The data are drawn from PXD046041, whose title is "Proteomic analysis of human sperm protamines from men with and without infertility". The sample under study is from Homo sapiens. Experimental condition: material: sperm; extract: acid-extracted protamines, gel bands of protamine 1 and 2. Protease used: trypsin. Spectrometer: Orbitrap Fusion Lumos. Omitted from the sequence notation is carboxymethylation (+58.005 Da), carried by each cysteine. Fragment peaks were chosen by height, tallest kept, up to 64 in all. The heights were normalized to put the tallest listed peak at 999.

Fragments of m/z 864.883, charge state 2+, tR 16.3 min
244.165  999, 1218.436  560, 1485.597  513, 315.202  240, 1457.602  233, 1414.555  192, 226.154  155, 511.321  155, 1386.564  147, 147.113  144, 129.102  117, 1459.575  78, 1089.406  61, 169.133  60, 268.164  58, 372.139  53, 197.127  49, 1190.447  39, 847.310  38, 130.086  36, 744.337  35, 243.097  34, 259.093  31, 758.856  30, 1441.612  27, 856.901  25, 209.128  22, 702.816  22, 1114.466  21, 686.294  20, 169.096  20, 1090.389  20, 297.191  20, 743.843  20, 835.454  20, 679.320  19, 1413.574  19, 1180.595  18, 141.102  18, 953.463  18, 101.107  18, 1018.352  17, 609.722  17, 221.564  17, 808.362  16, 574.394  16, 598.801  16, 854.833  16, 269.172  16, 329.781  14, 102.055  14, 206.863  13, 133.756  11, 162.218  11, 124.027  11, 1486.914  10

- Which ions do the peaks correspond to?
  147.113  y1
244.165  y2
315.202  y3
511.321  y5
598.801  y11(2+)
679.320  y12(2+)
743.843  y13(2+)
808.362  y14(2+)
243.097  b2
372.139  b3
1018.352  b8
1089.406  b9
1218.436  b10
609.722  b10(2+)
1414.555  b12
1485.597  b13
129.102  y1-H2O
130.086  y1-NH3
226.154  y2-H2O
297.191  y3-H2O
1190.447  a10
1386.564  a12
1457.602  a13
141.102  internal AP-CO
169.096  internal AP
169.133  internal PV-CO
197.127  internal PV
259.093  internal EE
268.164  internal PVA
686.294  internal PRACAE
101.107  K immonium
102.055  E immonium

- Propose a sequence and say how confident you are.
  (ac)-AEECPRACAEPVAPK
Match confidence: very high, 99%
Runners-up: none

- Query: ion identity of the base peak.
  The peak at m/z 244.165 belongs to y2, i.e. the last 2 residues (PK), charge 1+.